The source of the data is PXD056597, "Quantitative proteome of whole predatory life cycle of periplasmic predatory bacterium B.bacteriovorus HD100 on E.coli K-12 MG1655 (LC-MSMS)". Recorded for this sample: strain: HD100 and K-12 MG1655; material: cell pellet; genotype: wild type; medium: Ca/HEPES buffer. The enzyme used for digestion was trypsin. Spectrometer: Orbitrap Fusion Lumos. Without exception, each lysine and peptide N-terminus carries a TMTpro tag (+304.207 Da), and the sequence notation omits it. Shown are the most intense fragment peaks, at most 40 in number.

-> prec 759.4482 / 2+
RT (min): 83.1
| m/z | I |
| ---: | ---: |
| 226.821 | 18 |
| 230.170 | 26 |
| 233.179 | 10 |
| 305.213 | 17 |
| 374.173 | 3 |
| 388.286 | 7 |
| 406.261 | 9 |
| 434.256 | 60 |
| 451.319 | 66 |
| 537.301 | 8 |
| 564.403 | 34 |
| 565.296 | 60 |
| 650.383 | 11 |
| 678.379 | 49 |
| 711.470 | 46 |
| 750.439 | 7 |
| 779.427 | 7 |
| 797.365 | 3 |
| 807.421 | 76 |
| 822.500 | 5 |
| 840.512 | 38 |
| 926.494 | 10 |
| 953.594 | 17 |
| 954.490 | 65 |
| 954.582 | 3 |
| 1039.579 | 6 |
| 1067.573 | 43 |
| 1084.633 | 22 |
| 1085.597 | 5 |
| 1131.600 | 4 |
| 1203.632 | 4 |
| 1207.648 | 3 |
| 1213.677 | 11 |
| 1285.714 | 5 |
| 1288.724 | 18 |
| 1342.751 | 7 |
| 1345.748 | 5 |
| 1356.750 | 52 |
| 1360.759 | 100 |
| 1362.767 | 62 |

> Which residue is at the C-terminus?
The residue is lysine (K).

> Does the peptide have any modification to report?
The answer is no.

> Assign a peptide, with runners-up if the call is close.
EMIEFLK
Estimated confidence: very high, 99%

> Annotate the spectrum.
451.319: y1 | 564.403: y2 | 711.470: y3 | 840.512: y4 | 953.594: y5 | 1084.633: y6 | 434.256: b1 | 565.296: b2 | 678.379: b3 | 807.421: b4 | 954.490: b5 | 1067.573: b6 | 822.500: y4-H2O | 406.261: a1 | 537.301: a2 | 650.383: a3 | 779.427: a4 | 926.494: a5 | 1039.579: a6 | 750.439: p-H2O(2+) | 374.173: internal MIE | 305.213: tag ion